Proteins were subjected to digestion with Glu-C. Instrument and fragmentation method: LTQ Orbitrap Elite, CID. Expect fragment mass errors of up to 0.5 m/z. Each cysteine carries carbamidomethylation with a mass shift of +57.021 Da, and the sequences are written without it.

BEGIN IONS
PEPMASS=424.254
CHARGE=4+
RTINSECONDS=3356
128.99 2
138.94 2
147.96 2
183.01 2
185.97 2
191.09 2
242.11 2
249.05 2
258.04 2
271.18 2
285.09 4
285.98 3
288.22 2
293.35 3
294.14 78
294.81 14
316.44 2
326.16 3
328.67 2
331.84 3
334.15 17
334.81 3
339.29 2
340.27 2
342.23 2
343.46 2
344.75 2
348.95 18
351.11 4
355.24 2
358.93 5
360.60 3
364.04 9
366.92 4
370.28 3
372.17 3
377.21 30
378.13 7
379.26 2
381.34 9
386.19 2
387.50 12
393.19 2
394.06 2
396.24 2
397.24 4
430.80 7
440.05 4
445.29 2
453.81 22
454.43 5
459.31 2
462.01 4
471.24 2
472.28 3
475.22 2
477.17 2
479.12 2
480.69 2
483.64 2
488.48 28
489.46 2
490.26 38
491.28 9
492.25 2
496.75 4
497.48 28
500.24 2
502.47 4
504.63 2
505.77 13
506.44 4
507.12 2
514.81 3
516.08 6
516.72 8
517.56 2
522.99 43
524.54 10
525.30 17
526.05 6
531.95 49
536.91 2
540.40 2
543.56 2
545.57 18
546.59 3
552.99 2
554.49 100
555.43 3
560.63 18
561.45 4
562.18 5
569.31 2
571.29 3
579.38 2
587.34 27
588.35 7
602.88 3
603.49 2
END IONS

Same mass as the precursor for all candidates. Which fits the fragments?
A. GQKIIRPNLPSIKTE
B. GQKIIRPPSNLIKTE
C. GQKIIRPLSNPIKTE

Option C. The counts of b and y ions that match are 16 for A, 19 for B and 22 for C.

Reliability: near certain
What each peak is:
* 554.49 = b10++
* 294.14 = y5++
* 490.26 = y4
* 377.21 = y3
* 497.48 = b9++
* 488.48 = b9-H2O++
* 587.34 = y5
* 453.81 = b8++
* 348.95 = b6++
* 545.57 = b10-H2O++
* 491.28 = y4 isotope
* 588.35 = y5 isotope
* 378.13 = y3 isotope
* 249.05 = y2
* 540.40 = b5